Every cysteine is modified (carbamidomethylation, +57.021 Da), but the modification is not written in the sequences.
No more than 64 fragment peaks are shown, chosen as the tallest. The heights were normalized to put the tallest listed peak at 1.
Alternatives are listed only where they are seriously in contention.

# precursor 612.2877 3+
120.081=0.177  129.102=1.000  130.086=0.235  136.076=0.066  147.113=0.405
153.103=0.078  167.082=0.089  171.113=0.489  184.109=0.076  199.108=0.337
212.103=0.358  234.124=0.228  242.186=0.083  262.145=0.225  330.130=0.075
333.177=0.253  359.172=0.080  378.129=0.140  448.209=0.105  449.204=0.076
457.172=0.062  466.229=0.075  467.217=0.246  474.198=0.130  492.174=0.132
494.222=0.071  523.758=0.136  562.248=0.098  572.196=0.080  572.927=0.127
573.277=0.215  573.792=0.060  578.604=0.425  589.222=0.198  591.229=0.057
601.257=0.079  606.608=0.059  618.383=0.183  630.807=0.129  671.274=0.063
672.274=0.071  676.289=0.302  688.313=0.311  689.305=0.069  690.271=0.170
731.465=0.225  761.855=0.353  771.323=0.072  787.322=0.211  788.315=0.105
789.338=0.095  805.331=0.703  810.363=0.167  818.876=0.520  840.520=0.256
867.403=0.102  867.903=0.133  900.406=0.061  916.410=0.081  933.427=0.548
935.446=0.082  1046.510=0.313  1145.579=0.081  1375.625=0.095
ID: TPNFDDVLKENNDADK (0.99)
Calculated mass: 1833.8381 Da
Stretches of unproven order: N12-D13, A14-D15
Annotation: 120.081 imm F, 129.102 y1-H2O, 130.086 y1-NH3, 147.113 y1, 171.113 a2, 184.109 int. PN-CO, 199.108 b2, 212.103 int. PN, 242.186 int. LK, 330.130 int. DDV, 333.177 y3, 359.172 int. PNF, 378.129 int. FDD, 467.217 y8 2+, 474.198 int. PNFD, 492.174 int. NFDD, 523.758 y9 2+, 562.248 y5, 578.604 y15 3+, 589.222 int. PNFDD, 606.608 parent-NH3 3+, 630.807 y11 2+, 676.289 y6, 688.313 y12 2+, 690.271 b6, 761.855 y13 2+, 771.323 b7-H2O, 787.322 y7-H2O, 789.338 b7, 805.331 y7, 810.363 y14-NH3 2+, 818.876 y14 2+, 867.403 y15 2+, 867.903 y15 2+ isotope, 933.427 y8, 1046.510 y9, 1145.579 y10, 1375.625 y12

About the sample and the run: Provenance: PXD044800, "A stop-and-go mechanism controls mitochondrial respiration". The sample was prepared from Saccharomyces cerevisiae. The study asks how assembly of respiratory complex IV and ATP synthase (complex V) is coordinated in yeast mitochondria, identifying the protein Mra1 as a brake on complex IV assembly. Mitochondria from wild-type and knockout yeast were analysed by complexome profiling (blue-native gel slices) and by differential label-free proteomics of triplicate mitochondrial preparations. Sample conditions: material: mitochondria. Proteolytic enzyme: trypsin. Instrument of acquisition: Orbitrap Exploris 480.